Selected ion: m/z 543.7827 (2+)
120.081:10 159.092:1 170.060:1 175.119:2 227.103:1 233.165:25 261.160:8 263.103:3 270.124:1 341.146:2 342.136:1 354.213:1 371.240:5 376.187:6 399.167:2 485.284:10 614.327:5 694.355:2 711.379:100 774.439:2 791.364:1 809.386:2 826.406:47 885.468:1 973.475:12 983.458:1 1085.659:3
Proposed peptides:
- LFDPENPVR [confident]
Mods: none | Error: +0.3 ppm | Matched intensity: 94% | Bond coverage: 7 of 8 | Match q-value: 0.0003 | Protein: 28S ribosomal protein S18c, mitochondrial (LOC113494957, A0A7E5VLY6) | Protein positions: 124-132 | Organism: Trichoplusia ni | Residues whose order the peaks leave open: P7-V8
Identified fragments: y6 = 711.379, y7 = 826.406, a2 = 233.165, y8 = 973.475, imm F = 120.081, y4 = 485.284, b2 = 261.160, b3 = 376.187, y3 = 371.240, y5 = 614.327, int FD = 263.103, y1 = 175.119, y6-17 = 694.355, y7-17 = 809.386, int PEN = 341.146, int PE = 227.103, y3-17 = 354.213

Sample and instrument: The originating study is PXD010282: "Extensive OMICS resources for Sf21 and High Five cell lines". Species in the dataset: Spodoptera frugiperda and Trichoplusia ni. Sample conditions: strain: High Five; material: cells; extract: tryptic peptides, high pH reversed-phase prefractionated; method: MaxQuant Andromeda peak list, HCD FTMS. For digestion, trypsin was used. Note that fragments of known charge are reported as if singly charged.